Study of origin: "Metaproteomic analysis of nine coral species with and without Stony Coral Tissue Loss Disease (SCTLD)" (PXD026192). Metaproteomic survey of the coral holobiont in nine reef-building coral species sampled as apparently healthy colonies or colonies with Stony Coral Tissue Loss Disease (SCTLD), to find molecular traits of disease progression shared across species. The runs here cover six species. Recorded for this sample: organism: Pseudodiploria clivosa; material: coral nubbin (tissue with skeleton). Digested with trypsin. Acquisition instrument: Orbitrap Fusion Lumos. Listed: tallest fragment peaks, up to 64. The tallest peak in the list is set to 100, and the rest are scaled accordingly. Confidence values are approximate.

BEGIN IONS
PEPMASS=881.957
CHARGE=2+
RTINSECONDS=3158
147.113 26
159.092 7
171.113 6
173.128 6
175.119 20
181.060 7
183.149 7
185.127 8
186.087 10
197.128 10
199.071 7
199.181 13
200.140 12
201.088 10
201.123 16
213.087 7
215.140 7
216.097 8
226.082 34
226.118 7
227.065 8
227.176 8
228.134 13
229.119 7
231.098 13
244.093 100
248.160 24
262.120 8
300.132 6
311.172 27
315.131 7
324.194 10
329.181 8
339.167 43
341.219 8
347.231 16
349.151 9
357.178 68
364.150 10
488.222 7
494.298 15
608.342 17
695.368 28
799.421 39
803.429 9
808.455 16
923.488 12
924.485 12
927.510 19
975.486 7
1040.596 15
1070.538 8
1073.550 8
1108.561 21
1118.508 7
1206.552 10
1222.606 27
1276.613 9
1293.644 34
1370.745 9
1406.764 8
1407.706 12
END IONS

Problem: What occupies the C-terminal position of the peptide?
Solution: Lysine (K)

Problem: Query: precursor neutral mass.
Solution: The expression (m/z − 1.00728) × 2 evaluates to 1761.899 Da.

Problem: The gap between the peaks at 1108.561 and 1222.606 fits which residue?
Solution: The gap equals 114.045 and corresponds to asparagine (N), which has a residue mass of 114.043.

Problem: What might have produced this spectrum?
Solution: ENLLANGQDLSNFVTK - confident

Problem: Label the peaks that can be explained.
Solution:
147.113: y(1)
248.160: y(2)
347.231: y(3)
494.298: y(4)
608.342: y(5)
695.368: y(6)
808.455: y(7)
923.488: y(8)
1108.561: y(10)
1222.606: y(11)
1293.644: y(12)
244.093: b(2)
357.178: b(3)
1276.613: y(12)-NH3
226.082: b(2)-H2O
227.065: b(2)-NH3
339.167: b(3)-H2O
216.097: a(2)
329.181: a(3)
173.128: int LS-CO
185.127: int LA
186.087: int AN
199.181: int LL-CO
200.140: int NL-CO
201.123: int LS
227.176: int LL
228.134: int NL
229.119: int DL
262.120: int NF
300.132: int NGQ
341.219: int NLL
349.151: int SNF
924.485: y(8) iso1

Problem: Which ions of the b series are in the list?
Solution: b2 and b3.

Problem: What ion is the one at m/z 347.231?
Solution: The ion at m/z 347.231 is y(3), corresponding to the last 3 residues (VTK), charge 1+.